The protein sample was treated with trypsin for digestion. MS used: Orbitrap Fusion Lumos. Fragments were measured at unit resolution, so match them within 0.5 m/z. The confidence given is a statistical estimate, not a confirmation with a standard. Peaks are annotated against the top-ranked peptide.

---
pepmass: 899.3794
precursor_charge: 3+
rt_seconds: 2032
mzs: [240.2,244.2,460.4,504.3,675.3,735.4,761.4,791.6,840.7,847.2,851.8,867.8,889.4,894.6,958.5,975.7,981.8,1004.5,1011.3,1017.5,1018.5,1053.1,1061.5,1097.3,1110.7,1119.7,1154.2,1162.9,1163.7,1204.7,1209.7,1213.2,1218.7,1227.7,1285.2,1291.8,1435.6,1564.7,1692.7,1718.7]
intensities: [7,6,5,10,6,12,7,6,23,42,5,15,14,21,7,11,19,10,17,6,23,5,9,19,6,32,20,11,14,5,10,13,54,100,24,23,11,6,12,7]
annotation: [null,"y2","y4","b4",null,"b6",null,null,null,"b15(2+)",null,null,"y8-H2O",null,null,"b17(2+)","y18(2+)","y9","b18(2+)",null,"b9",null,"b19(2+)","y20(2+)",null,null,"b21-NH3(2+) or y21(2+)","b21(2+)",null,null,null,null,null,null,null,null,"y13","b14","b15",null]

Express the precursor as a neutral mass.
2695.116 Da, calculated as (m/z − 1.00728) × 3.

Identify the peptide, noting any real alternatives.
1. KMEDC[+57.0215]APADSRESSQPC[+57.0215]ATDSEKP: 99%

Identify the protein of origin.
Alpha-2-antiplasmin (SERPINF2, A0A6J0UEP6), residues 506 to 529.

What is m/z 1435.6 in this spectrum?
m/z 1435.6, ion y13, the last 13 residues (ESSQPCATDSEKP), charge 1+.